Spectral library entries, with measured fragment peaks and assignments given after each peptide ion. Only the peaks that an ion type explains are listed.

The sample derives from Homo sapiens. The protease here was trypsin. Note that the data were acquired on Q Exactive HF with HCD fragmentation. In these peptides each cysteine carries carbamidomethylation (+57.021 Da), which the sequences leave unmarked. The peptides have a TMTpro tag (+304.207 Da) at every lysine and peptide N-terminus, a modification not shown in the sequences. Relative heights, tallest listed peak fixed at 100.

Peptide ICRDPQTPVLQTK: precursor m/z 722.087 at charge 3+
169.134  28 [internal PV-CO]; 197.129  27 [internal PV]; 226.119  16 [internal PQ]; 305.215  38 [tag ion]; 390.303  15 [a1]; 418.299  27 [b1]
425.232  84 [b4^2]; 451.321  88 [y1]; 537.789  24 [b6^2]; 552.369  100 [y2]; 579.307  16 [b7-H2O^2]; 588.313  30 [b7^2]
636.839  14 [b8^2]; 663.401  30 [y3-NH3]; 680.427  73 [y3]; 686.374  62 [b9^2]; 734.430  12 [b3]; 742.915  34 [b10^2]
793.513  73 [y4]; 806.946  25 [b11^2]; 832.432  50 [b4-NH3]; 849.459  68 [b4]; 989.635  50 [y6]; 1074.572  16 [b6]
1090.682  12 [y7]; 1147.624  25 [a7]; 1157.599  13 [b7-H2O]; 1158.586  15 [b7-NH3]; 1175.619  29 [b7]; 1315.795  28 [y9]
1343.745  27 [a9]; 1371.739  19 [b9]; 1456.826  19 [a10]; 1484.825  19 [b10]; 1612.877  15 [b11]
Estimated confidence: 0.99

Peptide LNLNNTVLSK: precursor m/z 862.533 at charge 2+
305.215  76 [tag ion]; 390.304  50 [a1]; 418.299  100 [b1]; 451.321  82 [y1]; 504.348  13 [a2]; 532.343  83 [b2]
538.353  93 [y2]; 617.432  22 [a3]; 645.427  43 [b3]; 651.437  89 [y3]; 750.503  33 [y4]; 759.471  38 [b4]
845.519  10 [a5]; 851.552  30 [y5]; 854.026  22 [p-NH3^2]; 873.515  33 [b5]; 956.549  15 [b6-H2O]; 965.598  23 [y6]
974.561  42 [b6]; 1045.633  9 [a7]; 1055.617  15 [b7-H2O]; 1056.608  12 [b7-NH3]; 1073.629  55 [b7]; 1079.641  23 [y7]
1186.716  36 [b8]; 1273.748  18 [b9]; 1306.764  15 [y9]
Estimated confidence: 0.99

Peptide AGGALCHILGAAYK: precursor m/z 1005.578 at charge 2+
110.072  11 [Imm-H]; 305.215  24 [tag ion]; 348.257  8 [a1]; 376.252  36 [b1]; 411.181  6 [internal LCH]; 433.273  12 [b2]
451.321  64 [y1]; 486.257  13 [b7^2]; 490.295  16 [b3]; 533.338  13 [a4]; 542.798  7 [b8^2]; 561.333  46 [b4]
614.384  53 [y2]; 627.852  6 [b10^2]; 646.423  10 [a5]; 663.374  5 [b11^2]; 674.417  45 [b5]; 685.421  47 [y3]
756.459  20 [y4]; 806.454  14 [a6]; 813.481  70 [y5]; 834.448  52 [b6]; 926.565  73 [y6]; 943.512  33 [a7]
971.507  100 [b7]; 1039.649  28 [y7]; 1056.597  24 [a8]; 1084.592  57 [b8]; 1169.677  6 [a9]; 1176.710  22 [y8]
1197.675  42 [b9]; 1254.697  21 [b10]; 1297.739  6 [a11]; 1325.734  26 [b11]; 1336.738  14 [y9]; 1396.773  22 [b12]
1449.821  5 [y10]; 1559.836  12 [b13]; 1577.873  5 [y12]; 1634.903  10 [y13]
Estimated confidence: 0.99

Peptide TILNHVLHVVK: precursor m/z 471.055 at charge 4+
110.072  100 [Imm-H]; 209.140  6 [internal HV-CO]; 223.156  6 [internal LH-CO]; 224.115  2 [internal NH-CO]; 237.135  7 [internal HV]; 251.151  5 [internal LH]
252.109  6 [internal NH]; 305.215  7 [tag ion]; 350.219  9 [internal HVL]; 351.178  6 [internal NHV]; 365.192  2 [internal LNH]; 378.268  2 [a1]
393.762  4 [y4^2]; 406.263  29 [b1]; 411.587  3 [b8^3]; 433.757  8 [b5-NH3^2]; 442.270  40 [b5^2]; 451.321  69 [y1]
464.262  3 [internal LNHV]; 483.292  5 [b6-NH3^2]; 487.278  3 [internal HVLH]; 491.352  4 [a2]; 491.805  27 [b6^2]; 501.336  5 [b2-H2O]
519.347  26 [b2]; 539.835  3 [b7-NH3^2]; 548.347  20 [b7^2]; 550.389  53 [y2]; 616.877  6 [b8^2]; 632.432  10 [b3]
649.459  15 [y3]; 718.477  2 [a4]; 746.475  32 [b4]; 786.518  6 [y4]; 866.510  3 [b5-NH3]; 883.535  5 [b5]
899.602  4 [y5]; 982.602  4 [b6]; 1078.652  2 [b7-NH3]; 1095.684  4 [b7]
Estimated confidence: 0.99

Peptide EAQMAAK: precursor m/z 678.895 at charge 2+
200.103  5 [internal AQ]; 305.215  58 [tag ion]; 331.144  7 [internal AQM]; 406.263  26 [a1]; 434.258  97 [b1]; 451.320  94 [y1]
477.301  9 [a2]; 505.295  45 [b2]; 522.358  67 [y2]; 593.395  55 [y3]; 605.359  21 [a3]; 633.354  100 [b3]
670.387  5 [p-NH3^2]; 724.437  42 [y4]; 736.399  18 [a4]; 764.394  79 [b4]; 807.438  8 [a5]; 835.430  75 [b5]
852.497  15 [y5]; 906.469  44 [b6]; 923.533  35 [y6]
Estimated confidence: 0.99

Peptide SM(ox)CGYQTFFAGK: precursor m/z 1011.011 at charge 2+
120.081  18 [Imm-F]; 136.076  29 [Imm-Y]; 305.215  58 [tag ion]; 364.253  14 [a1]; 392.247  54 [b1]; 451.320  59 [y1]
475.285  11 [b2-CH4SO]; 508.342  100 [y2]; 539.283  10 [b2]; 579.380  75 [y3]; 635.317  14 [b3-CH4SO]; 692.337  17 [b4-CH4SO]
699.313  9 [b3]; 726.447  55 [y4]; 756.334  9 [b4]; 855.403  22 [b5-CH4SO]; 873.517  37 [y5]; 919.397  11 [b5]
920.405  11 [b5 iso1]; 974.567  23 [y6]; 975.570  27 [y6 iso1]; 979.008  8 [p-CH4SO^2]; 983.459  35 [b6-CH4SO]; 1047.458  9 [b6]
1048.463  10 [b6 iso1]; 1084.505  11 [b7-CH4SO]; 1102.622  13 [y7]; 1103.629  16 [y7 iso1]; 1231.580  12 [b8-CH4SO]; 1232.577  15 [b8-CH4SO iso1]
Estimated confidence: 0.99